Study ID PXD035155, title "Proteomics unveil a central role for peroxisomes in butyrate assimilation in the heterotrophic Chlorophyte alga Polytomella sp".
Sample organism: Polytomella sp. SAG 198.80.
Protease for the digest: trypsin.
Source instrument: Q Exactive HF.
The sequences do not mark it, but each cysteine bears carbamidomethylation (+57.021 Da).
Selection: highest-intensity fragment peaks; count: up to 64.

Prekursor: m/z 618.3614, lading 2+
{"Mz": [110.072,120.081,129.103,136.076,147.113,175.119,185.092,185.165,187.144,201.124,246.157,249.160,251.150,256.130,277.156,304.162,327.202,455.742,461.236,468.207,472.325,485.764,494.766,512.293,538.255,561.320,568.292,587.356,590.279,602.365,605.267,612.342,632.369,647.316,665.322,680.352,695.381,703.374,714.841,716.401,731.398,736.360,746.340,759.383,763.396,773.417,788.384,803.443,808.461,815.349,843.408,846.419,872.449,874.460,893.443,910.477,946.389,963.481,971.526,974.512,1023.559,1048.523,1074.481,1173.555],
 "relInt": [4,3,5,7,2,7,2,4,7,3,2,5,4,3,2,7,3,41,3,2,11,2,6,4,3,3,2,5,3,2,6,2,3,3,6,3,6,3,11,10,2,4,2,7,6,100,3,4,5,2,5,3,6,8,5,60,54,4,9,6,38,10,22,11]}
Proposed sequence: LVLHGEDLLAR
Confidence: 99%
Lower-ranked matches: none in contention
Modifications: none
Elemental formula: C55H94N16O16
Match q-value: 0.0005
Source protein: NADH dehydrogenase [ubiquinone] 1 beta subcomplex subunit 9 (PPAR00522_LOCUS1245, A0A7S0UJY7)
Measured neutral mass: 1234.708 Da
Stretches of unproven order: L1-V2
Assigned peaks:
immonium H: 110.072
y1: 175.119
a2: 185.165
y2: 246.157
int(LH): 251.150
y8++: 455.742
y4: 472.325
y5: 587.356
y6: 716.401
y7: 773.417
y8-NH3: 893.443
y8: 910.477
y9: 1023.559
Probable co-eluting peptide: TIPDPSAVKPEDWDER/3 at m/z 618.97, with y2 304.162, y4 605.267, y7 946.389, y8 1074.481, y9 1173.555